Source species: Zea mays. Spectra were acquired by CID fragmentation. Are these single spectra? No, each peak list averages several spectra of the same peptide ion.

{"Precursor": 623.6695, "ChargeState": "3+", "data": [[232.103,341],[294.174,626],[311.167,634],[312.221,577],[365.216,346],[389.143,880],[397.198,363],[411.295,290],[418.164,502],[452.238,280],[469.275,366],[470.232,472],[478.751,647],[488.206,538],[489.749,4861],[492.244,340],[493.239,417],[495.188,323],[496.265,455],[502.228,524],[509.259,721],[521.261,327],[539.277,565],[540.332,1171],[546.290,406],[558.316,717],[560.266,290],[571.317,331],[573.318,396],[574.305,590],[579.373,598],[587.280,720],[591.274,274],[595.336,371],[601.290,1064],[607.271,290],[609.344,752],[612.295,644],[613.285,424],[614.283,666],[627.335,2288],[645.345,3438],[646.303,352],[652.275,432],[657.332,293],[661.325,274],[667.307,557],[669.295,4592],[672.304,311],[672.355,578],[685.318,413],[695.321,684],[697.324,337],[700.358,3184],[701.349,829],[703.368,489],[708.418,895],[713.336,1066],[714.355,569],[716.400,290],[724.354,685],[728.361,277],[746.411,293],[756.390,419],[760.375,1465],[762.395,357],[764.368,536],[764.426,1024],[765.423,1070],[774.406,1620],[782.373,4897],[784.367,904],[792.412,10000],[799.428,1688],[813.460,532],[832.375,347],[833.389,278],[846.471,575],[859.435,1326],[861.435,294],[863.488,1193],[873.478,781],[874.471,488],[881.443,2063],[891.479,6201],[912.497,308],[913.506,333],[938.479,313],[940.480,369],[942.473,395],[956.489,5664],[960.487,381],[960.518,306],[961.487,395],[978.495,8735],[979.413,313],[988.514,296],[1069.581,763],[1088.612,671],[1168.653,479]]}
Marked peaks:
294.17,y2
365.22,y3
418.16,internal LC[+57.0215]GS
452.24,y4
469.28,b5-H2O
470.23,internal PVLC[+57.0215]
489.75,y9++
492.24,y5-NH3
509.26,y5
539.28,y10++
558.32,b6
614.28,internal PVLC[+57.0215]GS
627.34,b7-H2O
645.35,b7
652.28,y6-NH3
669.30,y6
672.36,b13-NH3++
700.36,b14-H2O++
764.37,y7-H2O
764.43,a8
774.41,b8-H2O
782.37,y7
792.41,b8
863.49,a9
873.48,b9-H2O
874.47,b9-NH3
881.44,y8
891.48,b9
960.49,y9-H2O
961.49,y9-NH3
978.50,y9
988.51,b10
1069.58,b11-H2O
Leading candidate: KGTISASFVPVLC[+57.0215]GSAFK (confidence 99%)
Share of listed intensity explained: 61% | Cleavages seen: 11 of 17 | Stretches of unproven order: K1-A6, F17-K18